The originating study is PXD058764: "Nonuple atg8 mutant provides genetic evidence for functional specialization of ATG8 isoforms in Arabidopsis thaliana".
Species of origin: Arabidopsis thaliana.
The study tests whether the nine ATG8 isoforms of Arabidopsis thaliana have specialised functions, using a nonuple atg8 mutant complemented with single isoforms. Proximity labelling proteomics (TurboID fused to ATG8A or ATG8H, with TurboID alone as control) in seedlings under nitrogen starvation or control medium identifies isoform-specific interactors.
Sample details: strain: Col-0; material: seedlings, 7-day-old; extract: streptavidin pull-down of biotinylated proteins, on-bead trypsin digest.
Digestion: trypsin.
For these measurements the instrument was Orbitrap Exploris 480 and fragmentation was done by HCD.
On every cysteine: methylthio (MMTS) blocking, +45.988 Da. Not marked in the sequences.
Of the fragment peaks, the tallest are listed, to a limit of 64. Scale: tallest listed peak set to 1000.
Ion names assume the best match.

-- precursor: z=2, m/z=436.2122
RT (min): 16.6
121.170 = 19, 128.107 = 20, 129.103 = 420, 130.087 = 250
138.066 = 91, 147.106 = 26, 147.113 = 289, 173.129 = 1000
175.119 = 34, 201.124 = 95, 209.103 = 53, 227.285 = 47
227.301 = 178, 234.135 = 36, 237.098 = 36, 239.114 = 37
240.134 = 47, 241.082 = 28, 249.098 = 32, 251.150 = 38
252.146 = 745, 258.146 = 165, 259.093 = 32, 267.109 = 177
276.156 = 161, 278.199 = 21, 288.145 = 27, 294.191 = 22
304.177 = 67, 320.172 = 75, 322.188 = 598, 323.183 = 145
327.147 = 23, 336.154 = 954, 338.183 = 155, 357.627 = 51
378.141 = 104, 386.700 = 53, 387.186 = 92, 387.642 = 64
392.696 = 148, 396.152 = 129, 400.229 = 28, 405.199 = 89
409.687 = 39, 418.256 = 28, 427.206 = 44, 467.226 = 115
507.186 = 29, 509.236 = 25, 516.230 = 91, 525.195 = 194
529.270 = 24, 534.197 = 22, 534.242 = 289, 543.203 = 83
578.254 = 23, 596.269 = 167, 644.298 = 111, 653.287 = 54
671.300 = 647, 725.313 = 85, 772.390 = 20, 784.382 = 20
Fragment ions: 129.103 [y1-H2O], 130.087 [y1-NH3], 147.113 [y1], 173.129 [a2], 201.124 [b2], 239.114 [internal HE-CO], 241.082 [internal EE-H2O], 249.098 [internal HE-H2O], 251.150 [internal LH], 258.146 [y2-H2O], 259.093 [internal EE], 267.109 [internal HE], 276.156 [y2], 320.172 [b3-H2O], 327.147 [y5-H2O++], 336.154 [y5++], 338.183 [b3], 378.141 [internal HEE-H2O], 387.186 [y3-H2O], 392.696 [y6++], 396.152 [internal HEE], 405.199 [y3], 427.206 [parent-H2O++], 467.226 [b4], 509.236 [internal LHEE], 516.230 [y4-H2O], 525.195 [internal HEEE], 534.242 [y4], 578.254 [b5-H2O], 596.269 [b5], 653.287 [y5-H2O], 671.300 [y5], 725.313 [b6], 784.382 [y6]
Shortlist:
1. SLHEEEK - almost certain, 99%
PTMs: none; Molecular formula: C36H58N10O15; Precursor error: +1.8 ppm; Matched intensity: 69%; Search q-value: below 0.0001